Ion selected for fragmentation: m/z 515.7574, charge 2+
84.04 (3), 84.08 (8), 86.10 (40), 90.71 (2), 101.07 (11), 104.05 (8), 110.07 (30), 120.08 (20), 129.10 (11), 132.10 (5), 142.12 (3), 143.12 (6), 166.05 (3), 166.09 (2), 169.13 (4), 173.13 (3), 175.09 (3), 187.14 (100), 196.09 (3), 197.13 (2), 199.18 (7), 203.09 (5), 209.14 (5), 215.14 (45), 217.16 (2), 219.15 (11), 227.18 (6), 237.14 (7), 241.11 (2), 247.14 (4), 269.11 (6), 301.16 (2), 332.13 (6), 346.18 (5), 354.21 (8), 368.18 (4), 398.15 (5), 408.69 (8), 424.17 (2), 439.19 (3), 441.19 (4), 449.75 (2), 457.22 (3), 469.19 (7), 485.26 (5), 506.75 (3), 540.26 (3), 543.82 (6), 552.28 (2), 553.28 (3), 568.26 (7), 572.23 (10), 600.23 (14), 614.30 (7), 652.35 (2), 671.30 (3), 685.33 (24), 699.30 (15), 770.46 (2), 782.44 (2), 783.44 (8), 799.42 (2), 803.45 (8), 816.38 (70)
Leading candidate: TLMAEMHVV (99%)
Calculated mass: 1029.4987 Da
Intensity explained: 66%
From protein: Nucleosome-remodeling factor subunit BPTF (BPTF, Q12830)
Location: 281-289
Taxon: Homo sapiens
Measured neutral mass: 1029.500 Da
Order not fixed by the main ion series: T1-L2
Peaks accounted for: 217.16 [y2], 354.21 [y3], 485.26 [y4], 614.30 [y5], 685.33 [y6], 816.38 [y7], 408.69 [y7++], 215.14 [b2], 346.18 [b3], 457.22 [b8++], 197.13 [b2-H2O], 187.14 [a2], 506.75 [p-H2O++], 175.09 [int. MA-CO], 203.09 [int. MA], 209.14 [int. HV-CO], 237.14 [int. HV], 241.11 [int. MH-CO], 269.11 [int. MH], 332.13 [int. MAE], 368.18 [int. MHV], 398.15 [int. EMH], 469.19 [int. AEMH], 84.04 [imm E-H2O], 86.10 [imm L/I], 104.05 [imm M], 110.07 [imm H]

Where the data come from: Sampled organism(s): Homo sapiens. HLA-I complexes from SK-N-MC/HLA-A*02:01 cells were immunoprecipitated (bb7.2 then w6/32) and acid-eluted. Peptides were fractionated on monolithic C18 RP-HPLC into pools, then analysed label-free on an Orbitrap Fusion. Sample details: run type: fraction series; strain: SK-N-MC expressing HLA-A*02:01; material: cells; health: Ewing sarcoma; treatment: interferon gamma; dose: 100 IU/mL; time: 24 h; extract: HLA class I peptides (bb7.2 immunoprecipitation); fraction: 4. Enzyme: none (no digestion step). These are HCD spectra acquired on Orbitrap Fusion.